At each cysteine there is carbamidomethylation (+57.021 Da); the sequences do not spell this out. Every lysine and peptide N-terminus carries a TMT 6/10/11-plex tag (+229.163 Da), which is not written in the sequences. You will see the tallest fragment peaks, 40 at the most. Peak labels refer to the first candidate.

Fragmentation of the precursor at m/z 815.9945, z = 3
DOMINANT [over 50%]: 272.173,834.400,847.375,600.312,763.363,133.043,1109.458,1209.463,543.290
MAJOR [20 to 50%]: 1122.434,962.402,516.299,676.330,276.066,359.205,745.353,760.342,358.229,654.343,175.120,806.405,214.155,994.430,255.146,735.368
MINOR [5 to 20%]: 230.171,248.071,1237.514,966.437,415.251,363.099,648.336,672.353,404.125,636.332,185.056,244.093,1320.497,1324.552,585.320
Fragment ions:
ion	m/z
y1 +R	175.120
y2 +P	272.173
y3 +S	359.205
y5 +PS	543.290
y6 +G	600.312
y7 +C	760.342
y8 +S	847.375
y9 +D	962.402
y10 +C	1122.434
y11 +S	1209.463
b1 +Q	358.229
b2 +G	415.251
b3 +T	516.299
b4 +C	676.330
b5 +S	763.363
b6 +A	834.400
b7 +C	994.430
b8 +D	1109.458
b9 +Q	1237.514
b10 +S	1324.552
y2-NH3	255.146
y12-NH3	1320.497
b5-H2O	745.353
a4	648.336
a5	735.368
a6	806.405
a7	966.437
DQ internal	244.093
CS internal	248.071
CD internal	276.066
SCD internal	363.099
CDQ internal	404.125
immonium C(cam)	133.043
cleaved tag	230.171
Putative IDs:
1. QGTCSACDQSCDSCGPSSPR	0.99
Molecular formula: C88[13C]4H149N30[15N]O39S4
Precursor mass error: +0.0 ppm
Matched intensity: 92%
From protein: Extracellular matrix organizing protein FRAS1 (FRAS1, Q86XX4)
Species: Homo sapiens
Neutral mass: 2444.962 Da
Stretches of unproven order: P16-S17

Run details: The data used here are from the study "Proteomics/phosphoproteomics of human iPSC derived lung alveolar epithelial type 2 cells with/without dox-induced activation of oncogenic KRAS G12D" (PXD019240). The sample was prepared from Homo sapiens. Experimental condition: strain: iPSC line with NKX2-1 GFP and SFTPC tdTomato reporters; material: iPSC-derived alveolar epithelial type 2 cells; genotype: doxycycline-inducible KRAS G12D in AAVS1; extract: whole proteome; tmt mix: doxycycline vs vehicle. Protease: trypsin. Acquired on Q Exactive HF-X. Processing: isotope clusters collapsed and converted to charge 1; other peaks left as measured.